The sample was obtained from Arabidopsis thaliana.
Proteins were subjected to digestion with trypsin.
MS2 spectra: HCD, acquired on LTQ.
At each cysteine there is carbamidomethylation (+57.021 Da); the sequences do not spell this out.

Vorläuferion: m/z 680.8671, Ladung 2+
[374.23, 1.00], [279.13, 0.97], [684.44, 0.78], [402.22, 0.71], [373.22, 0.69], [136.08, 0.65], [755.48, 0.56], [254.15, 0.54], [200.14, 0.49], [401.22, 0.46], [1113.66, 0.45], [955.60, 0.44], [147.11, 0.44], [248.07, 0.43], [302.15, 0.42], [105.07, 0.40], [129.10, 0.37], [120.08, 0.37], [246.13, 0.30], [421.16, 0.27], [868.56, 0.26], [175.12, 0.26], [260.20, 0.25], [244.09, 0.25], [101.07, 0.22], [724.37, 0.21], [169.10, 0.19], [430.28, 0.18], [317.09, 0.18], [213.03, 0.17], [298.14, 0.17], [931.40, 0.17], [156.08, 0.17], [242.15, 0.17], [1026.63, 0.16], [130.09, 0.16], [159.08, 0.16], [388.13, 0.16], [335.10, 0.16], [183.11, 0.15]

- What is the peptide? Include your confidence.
  SCSASLAPVILSR
Assignment confidence: very strong

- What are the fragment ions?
  y1	175.12
b2	248.07
b3-H2O	317.09
b3	335.10
b4-H2O	388.13
y6	684.44
y7	755.48
y8	868.56
y9	955.60
y10	1026.63
y11	1113.66

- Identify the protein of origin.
  Oxalate--CoA ligase (AAE3, Q9SMT7), residues 287 to 299; number of other genes with the same peptide: 2.

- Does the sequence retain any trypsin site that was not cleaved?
  No.

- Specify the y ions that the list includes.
  y1, y6, y7, y8, y9, y10 and y11.

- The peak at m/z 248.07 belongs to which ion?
  mz=248.07; ion=b2; description=the first 2 residues (SC), charge 1+